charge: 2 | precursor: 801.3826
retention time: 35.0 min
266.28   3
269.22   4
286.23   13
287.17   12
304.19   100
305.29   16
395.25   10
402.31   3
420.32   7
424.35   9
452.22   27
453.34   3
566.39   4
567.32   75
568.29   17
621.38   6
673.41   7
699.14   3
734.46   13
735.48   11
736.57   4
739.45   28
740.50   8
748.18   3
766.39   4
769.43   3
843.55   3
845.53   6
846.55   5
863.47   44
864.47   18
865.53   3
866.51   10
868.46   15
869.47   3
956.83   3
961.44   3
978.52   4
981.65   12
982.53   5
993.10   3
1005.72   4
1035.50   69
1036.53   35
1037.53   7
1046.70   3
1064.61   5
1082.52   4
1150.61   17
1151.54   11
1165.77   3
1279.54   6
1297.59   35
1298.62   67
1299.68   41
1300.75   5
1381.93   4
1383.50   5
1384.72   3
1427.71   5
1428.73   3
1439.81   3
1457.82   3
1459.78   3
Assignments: 304.19 y2, 621.38 y5, 734.46 y6, 863.47 y7, 978.52 y8, 1035.50 y9, 1150.61 y10, 452.22 b1, 567.32 b2, 739.45 b4, 868.46 b5, 981.65 b6, 1082.52 b7, 1298.62 b9, 1427.71 b10, 286.23 y2-H2O, 402.31 y3-NH3, 845.53 y7-H2O, 961.44 y8-NH3, 1064.61 b7-H2O, 1165.77 b8-H2O, 424.35 a1, 453.34 b1 13C, 568.29 b2 13C, 740.50 b4 13C, 864.47 y7 13C, 869.47 b5 13C, 982.53 b6 13C, 1036.53 y9 13C, 1151.54 y10 13C, 1299.68 b9 13C, 1428.73 b10 13C
Suggested sequence: (itraq8)-FDGDELTTDER, probability 0.99
Molecular formula: C60[13C]7H104N17[15N]O27
Share of listed intensity explained: 77%
Source protein: Zinc finger ZZ-type and EF-hand domain containing 1 (Zzef1, D3ZG78)

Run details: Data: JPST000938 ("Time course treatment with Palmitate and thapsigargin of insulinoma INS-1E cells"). In terms of species, the sample is from Rattus rattus. Sample details: material: INS-1E insulinoma cells; strain: INS-1E. The peptides come from proteins digested with trypsin. For these measurements the instrument was LTQ Orbitrap Velos and fragmentation was done by CID. Fragment tolerance: 0.5 m/z.